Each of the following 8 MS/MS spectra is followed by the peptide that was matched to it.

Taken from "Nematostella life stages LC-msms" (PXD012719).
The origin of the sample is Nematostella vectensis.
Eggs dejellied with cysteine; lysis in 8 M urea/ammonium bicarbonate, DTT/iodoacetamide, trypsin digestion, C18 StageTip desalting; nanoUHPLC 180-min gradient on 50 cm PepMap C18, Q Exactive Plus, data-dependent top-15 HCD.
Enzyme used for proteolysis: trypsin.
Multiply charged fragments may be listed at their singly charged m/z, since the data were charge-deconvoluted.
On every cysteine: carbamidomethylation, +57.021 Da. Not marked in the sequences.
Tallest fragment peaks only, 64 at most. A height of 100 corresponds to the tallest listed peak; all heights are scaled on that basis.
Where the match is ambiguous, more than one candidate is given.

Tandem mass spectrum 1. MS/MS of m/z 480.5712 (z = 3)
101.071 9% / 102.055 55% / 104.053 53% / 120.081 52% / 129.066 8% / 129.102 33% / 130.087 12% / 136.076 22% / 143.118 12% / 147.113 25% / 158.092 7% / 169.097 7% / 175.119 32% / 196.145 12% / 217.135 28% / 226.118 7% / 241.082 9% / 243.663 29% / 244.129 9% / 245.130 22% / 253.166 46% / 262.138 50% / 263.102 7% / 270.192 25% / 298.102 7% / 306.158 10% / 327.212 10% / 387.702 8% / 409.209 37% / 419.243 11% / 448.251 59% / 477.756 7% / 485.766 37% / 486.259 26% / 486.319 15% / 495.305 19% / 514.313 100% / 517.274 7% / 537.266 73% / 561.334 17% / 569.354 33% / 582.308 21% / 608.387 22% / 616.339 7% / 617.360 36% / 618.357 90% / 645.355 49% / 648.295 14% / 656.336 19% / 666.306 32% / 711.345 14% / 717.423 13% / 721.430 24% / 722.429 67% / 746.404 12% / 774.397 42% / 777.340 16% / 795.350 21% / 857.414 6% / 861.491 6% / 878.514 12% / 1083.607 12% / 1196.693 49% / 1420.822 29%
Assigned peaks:
| m/z | ion |
|---|---|
| 101.071 | int GA-CO |
| 102.055 | imm. E |
| 104.053 | imm. M |
| 120.081 | imm. F |
| 129.066 | int GA |
| 129.102 | y1-H2O |
| 130.087 | y1-NH3 |
| 147.113 | y1 |
| 175.119 | b3-H2O++ |
| 217.135 | int PF-CO |
| 244.129 | y2-H2O |
| 245.130 | int PF |
| 253.166 | b2-NH3 |
| 262.138 | y2 |
| 263.102 | int FD |
| 270.192 | b2 |
| 387.702 | b6++ |
| 409.209 | y3 |
| 486.319 | a4 |
| 514.313 | b4 |
| 537.266 | y5 |
| 617.360 | a5 |
| 645.355 | b5 |
| 648.295 | y6-H2O |
| 666.306 | y6 |
| 746.404 | a6 |
| 774.397 | b6 |
| 777.340 | y7-H2O |
| 795.350 | y7 |
Rank 1: IRPFMEEGAFDK 0.99

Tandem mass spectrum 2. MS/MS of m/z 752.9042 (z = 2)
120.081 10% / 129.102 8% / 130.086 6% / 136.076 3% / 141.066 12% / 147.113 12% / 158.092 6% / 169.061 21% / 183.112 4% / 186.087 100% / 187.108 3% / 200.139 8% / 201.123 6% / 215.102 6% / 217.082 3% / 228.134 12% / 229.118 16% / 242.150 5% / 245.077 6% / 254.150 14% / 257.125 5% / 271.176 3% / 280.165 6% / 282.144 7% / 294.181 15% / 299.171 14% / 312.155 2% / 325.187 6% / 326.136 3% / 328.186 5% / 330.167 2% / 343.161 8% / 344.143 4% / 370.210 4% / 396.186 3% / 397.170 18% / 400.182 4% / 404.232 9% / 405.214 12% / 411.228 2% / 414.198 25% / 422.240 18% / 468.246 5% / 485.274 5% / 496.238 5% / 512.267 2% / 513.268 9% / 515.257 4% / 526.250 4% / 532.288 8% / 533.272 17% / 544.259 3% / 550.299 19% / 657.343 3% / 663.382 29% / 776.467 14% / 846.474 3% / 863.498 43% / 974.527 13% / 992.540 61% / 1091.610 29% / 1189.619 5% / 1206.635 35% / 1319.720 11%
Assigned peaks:
| m/z | ion |
|---|---|
| 120.081 | imm. F |
| 129.102 | y1-H2O |
| 130.086 | y1-NH3 |
| 147.113 | y1 |
| 158.092 | a2 |
| 169.061 | b2-NH3 |
| 183.112 | int SL-H2O |
| 186.087 | b2 |
| 187.108 | int DV-CO |
| 200.139 | int NL-CO |
| 201.123 | int SL |
| 215.102 | int DV |
| 217.082 | int ES |
| 228.134 | int NL |
| 229.118 | int LD |
| 242.150 | int LQ |
| 257.125 | int QQ |
| 271.176 | a3 |
| 282.144 | b3-NH3 |
| 294.181 | y2 |
| 299.171 | b3 |
| 312.155 | int ESL-H2O |
| 326.136 | int DVE-H2O |
| 328.186 | int LDV |
| 330.167 | int ESL |
| 343.161 | int NLD |
| 344.143 | int DVE |
| 370.210 | int LQQ |
| 396.186 | b4-H2O |
| 397.170 | b4-NH3 |
| 404.232 | y3-H2O |
| 405.214 | y3-NH3 |
| 414.198 | b4 |
| 422.240 | y3 |
| 485.274 | a5 |
| 496.238 | b5-NH3 |
| 513.268 | b5 |
| 532.288 | y4-H2O |
| 533.272 | y4-NH3 |
| 550.299 | y4 |
| 663.382 | y5 |
| 776.467 | y6 |
| 846.474 | y7-NH3 |
| 863.498 | y7 |
| 974.527 | y8-H2O |
| 992.540 | y8 |
| 1091.610 | y9 |
| 1189.619 | y10-NH3 |
| 1206.635 | y10 |
| 1319.720 | y11 |
Rank 1: ANLDVESLLQQFK 0.99

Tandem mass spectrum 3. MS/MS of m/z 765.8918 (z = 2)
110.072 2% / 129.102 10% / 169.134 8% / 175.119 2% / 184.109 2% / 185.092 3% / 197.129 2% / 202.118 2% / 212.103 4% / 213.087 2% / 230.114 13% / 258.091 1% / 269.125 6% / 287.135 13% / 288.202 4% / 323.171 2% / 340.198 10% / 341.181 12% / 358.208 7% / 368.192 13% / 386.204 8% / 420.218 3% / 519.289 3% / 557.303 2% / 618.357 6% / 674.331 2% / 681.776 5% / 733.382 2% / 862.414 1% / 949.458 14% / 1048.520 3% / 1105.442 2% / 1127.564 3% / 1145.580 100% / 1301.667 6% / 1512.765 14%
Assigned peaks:
| m/z | ion |
|---|---|
| 169.134 | int VP-CO |
| 175.119 | y1 |
| 197.129 | int VP |
| 202.118 | a2 |
| 212.103 | b2-H2O |
| 213.087 | b2-NH3 |
| 230.114 | b2 |
| 269.125 | b3-H2O |
| 287.135 | b3 |
| 358.208 | a4 |
| 368.192 | b4-H2O |
| 386.204 | b4 |
| 420.218 | y4 |
| 519.289 | y5 |
| 618.357 | y6 |
| 733.382 | y7 |
| 949.458 | y9 |
| 1048.520 | y10 |
| 1127.564 | y11-H2O |
| 1145.580 | y11 |
| 1301.667 | y13 |
Rank 1: QTGVPVSEDVVASSR 0.99

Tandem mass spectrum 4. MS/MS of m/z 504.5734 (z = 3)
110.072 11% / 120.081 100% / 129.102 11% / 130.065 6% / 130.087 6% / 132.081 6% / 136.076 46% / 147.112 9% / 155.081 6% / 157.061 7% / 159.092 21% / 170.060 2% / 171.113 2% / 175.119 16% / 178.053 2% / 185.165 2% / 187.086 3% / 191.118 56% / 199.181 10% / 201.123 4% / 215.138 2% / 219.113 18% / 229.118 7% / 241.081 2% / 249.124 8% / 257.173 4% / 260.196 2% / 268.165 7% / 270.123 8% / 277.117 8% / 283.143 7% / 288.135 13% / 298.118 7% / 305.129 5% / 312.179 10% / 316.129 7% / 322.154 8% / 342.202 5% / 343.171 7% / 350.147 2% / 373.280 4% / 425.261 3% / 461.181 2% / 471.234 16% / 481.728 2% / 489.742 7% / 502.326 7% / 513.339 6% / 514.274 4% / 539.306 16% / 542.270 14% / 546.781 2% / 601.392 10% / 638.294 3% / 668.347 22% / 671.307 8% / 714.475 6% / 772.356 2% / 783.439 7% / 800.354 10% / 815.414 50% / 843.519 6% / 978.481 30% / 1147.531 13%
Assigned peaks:
| m/z | ion |
|---|---|
| 110.072 | imm. H |
| 120.081 | imm. F |
| 136.076 | imm. Y |
| 159.092 | imm. W |
| 175.119 | y1 |
| 191.118 | a2 |
| 219.113 | b2 |
| 249.124 | int FE-CO |
| 277.117 | int FE |
| 288.135 | int EW-CO |
| 298.118 | int EW-H2O |
| 312.179 | y2 |
| 316.129 | int EW |
| 322.154 | int WY-CO |
| 350.147 | int WY |
| 425.261 | y3 |
| 489.742 | y7++ |
| 539.306 | y4 |
| 638.294 | y9-H2O++ |
| 668.347 | y5 |
| 815.414 | y6 |
| 978.481 | y7 |
| 1147.531 | y8-NH3 |
Rank 1: AFEWYFENIHR 0.99

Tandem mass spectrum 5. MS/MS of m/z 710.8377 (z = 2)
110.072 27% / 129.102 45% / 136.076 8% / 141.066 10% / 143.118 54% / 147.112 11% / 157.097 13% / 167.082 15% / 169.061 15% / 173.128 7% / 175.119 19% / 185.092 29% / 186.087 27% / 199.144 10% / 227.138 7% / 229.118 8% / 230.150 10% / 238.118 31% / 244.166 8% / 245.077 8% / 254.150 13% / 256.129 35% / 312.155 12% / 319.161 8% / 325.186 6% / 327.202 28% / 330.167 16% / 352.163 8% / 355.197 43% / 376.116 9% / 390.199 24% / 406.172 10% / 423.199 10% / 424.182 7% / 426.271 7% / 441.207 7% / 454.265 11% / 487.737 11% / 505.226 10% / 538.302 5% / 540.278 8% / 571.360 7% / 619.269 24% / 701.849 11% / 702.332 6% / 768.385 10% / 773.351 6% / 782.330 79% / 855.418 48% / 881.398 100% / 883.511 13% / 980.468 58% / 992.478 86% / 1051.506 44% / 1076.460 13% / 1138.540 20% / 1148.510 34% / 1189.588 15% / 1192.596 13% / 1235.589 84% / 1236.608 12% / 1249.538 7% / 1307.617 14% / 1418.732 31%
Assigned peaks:
| m/z | ion |
|---|---|
| 129.102 | y1-H2O |
| 136.076 | imm. Y |
| 147.112 | y1 |
| 157.097 | int PS-CO |
| 167.082 | int PS-H2O |
| 169.061 | b2-NH3 |
| 185.092 | int PS |
| 186.087 | b2 |
| 199.144 | int VV |
| 238.118 | int PSA-H2O |
| 256.129 | int PSA |
| 319.161 | y3 |
| 352.163 | b4-H2O |
| 355.197 | int PSAV |
| 390.199 | y4 |
| 423.199 | b5-H2O |
| 424.182 | b5-NH3 |
| 441.207 | b5 |
| 454.265 | int PSAVV |
| 505.226 | y5 |
| 540.278 | b6 |
| 619.269 | y6 |
| 702.332 | parent-NH3++ |
| 782.330 | y7 |
| 881.398 | y8 |
| 980.468 | y9 |
| 1051.506 | y10 |
| 1138.540 | y11 |
| 1235.589 | y12 |
Rank 1: ANPSAVVYNDAGDK 0.99

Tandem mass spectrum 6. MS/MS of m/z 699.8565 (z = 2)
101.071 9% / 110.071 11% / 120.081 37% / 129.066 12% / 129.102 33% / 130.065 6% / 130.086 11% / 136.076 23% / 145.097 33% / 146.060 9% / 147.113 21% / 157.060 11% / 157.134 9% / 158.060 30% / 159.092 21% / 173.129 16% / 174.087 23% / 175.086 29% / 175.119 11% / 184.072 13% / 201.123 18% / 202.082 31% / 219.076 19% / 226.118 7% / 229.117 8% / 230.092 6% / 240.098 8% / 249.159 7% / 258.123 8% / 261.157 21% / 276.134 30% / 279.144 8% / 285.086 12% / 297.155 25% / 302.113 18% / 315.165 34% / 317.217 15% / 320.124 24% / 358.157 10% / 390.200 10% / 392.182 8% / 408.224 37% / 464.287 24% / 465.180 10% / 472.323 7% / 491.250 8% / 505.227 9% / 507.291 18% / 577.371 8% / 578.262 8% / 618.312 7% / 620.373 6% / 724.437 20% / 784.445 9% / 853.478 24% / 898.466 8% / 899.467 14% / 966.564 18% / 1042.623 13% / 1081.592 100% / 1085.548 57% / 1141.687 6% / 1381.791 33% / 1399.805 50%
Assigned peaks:
| m/z | ion |
|---|---|
| 120.081 | imm. F |
| 129.102 | y1-H2O |
| 130.086 | y1-NH3 |
| 136.076 | imm. Y |
| 147.113 | y1 |
| 159.092 | imm. W |
| 174.087 | a2 |
| 184.072 | b2-H2O |
| 202.082 | b2 |
| 261.157 | y2 |
| 297.155 | b3-H2O |
| 315.165 | b3 |
| 392.182 | int DYL |
| 408.224 | y3 |
| 465.180 | int WDY |
| 491.250 | int DYLV |
| 507.291 | y4 |
| 578.262 | int IWDY |
| 620.373 | y5 |
| 898.466 | y7 |
Rank 1: NSIWDYLVFNK 0.99

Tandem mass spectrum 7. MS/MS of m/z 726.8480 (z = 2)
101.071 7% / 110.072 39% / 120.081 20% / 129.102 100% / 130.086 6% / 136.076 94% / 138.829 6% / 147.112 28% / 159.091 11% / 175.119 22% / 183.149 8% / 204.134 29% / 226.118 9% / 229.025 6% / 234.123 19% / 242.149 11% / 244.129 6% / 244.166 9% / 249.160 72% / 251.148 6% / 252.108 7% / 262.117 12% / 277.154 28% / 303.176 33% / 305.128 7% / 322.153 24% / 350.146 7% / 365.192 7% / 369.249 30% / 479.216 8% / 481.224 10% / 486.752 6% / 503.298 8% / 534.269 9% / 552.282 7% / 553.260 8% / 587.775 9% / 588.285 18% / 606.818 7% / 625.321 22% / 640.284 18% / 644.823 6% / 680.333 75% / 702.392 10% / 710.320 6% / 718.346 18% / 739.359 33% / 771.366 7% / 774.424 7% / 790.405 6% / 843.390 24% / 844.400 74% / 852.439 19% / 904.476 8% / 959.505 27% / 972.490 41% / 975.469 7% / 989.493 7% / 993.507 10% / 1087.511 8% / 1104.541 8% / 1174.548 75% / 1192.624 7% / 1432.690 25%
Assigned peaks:
| m/z | ion |
|---|---|
| 110.072 | imm. H |
| 129.102 | y1-H2O |
| 130.086 | y1-NH3 |
| 136.076 | imm. Y |
| 147.112 | y1 |
| 159.091 | imm. W |
| 204.134 | y2 |
| 322.153 | a2 |
| 350.146 | b2 |
| 365.192 | int NHI |
| 486.752 | y9-NH3++ |
| 552.282 | y10++ |
| 553.260 | y5 |
| 640.284 | y6 |
| 718.346 | parent-NH3++ |
| 739.359 | y7 |
| 852.439 | y8 |
| 972.490 | y9-NH3 |
| 989.493 | y9 |
Rank 1: WYNHIVSYGEGK 0.99

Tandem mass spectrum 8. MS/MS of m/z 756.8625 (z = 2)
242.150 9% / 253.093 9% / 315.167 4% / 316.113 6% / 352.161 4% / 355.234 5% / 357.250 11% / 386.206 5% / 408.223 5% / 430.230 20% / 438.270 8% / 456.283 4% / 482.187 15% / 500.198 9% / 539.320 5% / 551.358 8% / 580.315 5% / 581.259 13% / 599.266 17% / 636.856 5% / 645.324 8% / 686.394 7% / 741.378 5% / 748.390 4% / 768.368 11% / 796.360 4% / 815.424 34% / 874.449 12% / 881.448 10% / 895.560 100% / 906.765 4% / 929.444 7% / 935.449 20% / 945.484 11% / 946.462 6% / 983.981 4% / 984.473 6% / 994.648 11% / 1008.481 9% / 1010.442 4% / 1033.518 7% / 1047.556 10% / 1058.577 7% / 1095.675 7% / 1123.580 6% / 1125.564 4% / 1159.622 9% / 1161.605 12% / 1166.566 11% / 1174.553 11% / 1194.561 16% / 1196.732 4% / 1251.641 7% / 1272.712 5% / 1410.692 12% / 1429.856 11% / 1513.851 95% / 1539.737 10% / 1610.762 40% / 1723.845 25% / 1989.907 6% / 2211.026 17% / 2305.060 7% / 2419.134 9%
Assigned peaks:
| m/z | ion |
|---|---|
| 408.223 | y3 |
| 768.368 | y6 |
| 881.448 | y7 |
| 1123.580 | y9 |
| 1251.641 | y10 |
Rank 1: CTQELICSIFNK 0.90